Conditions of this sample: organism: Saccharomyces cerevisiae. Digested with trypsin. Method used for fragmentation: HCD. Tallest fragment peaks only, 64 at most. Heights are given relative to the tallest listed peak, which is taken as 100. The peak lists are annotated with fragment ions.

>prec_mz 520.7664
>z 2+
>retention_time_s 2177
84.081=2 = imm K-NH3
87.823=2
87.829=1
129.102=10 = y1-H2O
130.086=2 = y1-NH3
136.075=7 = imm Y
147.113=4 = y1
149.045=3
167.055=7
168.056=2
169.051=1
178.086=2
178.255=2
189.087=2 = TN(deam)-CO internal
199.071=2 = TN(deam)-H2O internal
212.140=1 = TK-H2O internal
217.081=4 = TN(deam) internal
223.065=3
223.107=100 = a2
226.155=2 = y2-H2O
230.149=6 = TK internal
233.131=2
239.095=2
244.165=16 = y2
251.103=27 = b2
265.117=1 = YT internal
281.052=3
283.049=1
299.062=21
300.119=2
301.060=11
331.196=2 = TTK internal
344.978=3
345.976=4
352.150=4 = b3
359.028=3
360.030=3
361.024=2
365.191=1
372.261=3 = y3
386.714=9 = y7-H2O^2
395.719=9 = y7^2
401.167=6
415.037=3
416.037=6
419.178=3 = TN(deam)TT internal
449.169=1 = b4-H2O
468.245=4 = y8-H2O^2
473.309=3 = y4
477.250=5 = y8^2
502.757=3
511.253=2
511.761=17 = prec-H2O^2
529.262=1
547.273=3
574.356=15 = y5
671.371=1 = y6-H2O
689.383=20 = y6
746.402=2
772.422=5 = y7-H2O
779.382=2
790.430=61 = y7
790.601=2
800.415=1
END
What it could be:
1. SYTN(deam)TTKPK [0.99]
Theoretical neutral mass: 1039.5186 Da; Measured neutral mass: 1039.518 Da; Order not fixed by the main ion series: none